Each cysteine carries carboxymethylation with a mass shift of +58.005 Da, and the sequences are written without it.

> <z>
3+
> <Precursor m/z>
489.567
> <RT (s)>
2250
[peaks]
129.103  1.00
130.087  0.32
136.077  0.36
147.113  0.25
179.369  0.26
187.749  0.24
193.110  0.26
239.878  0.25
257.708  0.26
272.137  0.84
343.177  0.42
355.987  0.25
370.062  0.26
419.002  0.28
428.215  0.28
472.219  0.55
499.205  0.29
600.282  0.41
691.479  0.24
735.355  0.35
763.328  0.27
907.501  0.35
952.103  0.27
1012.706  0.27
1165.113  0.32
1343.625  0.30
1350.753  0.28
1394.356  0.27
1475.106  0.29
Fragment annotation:
y1 +K 147.11
b2 +RN[Deamidated] 272.14
b3 +A 343.18
b4 +E 472.22
b5 +Q 600.28
b6 +Y 763.33
y1-H2O 129.10
y1-NH3 130.09
immonium Y 136.08
Suggested sequence: RN[Deamidated]AEQYKDQADK
Confidence: 0.99
Modifications: deamidation on N2 | Chemical formula: C60H95N19O24 | Intensity explained: 44% | Bond coverage: 6 of 11 | Taxon: Homo sapiens | Measured neutral mass: 1465.679 Da

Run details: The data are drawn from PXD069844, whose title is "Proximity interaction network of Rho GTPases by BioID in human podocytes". The sample analysed here came from Homo sapiens. Sample details: material: immortalized podocytes, streptavidin pulldown; treatment: BioID bait Cdc42; genotype: nucleotide-free mutant. Proteolysis: trypsin. The mass spectrometer used for acquisition was Orbitrap Fusion.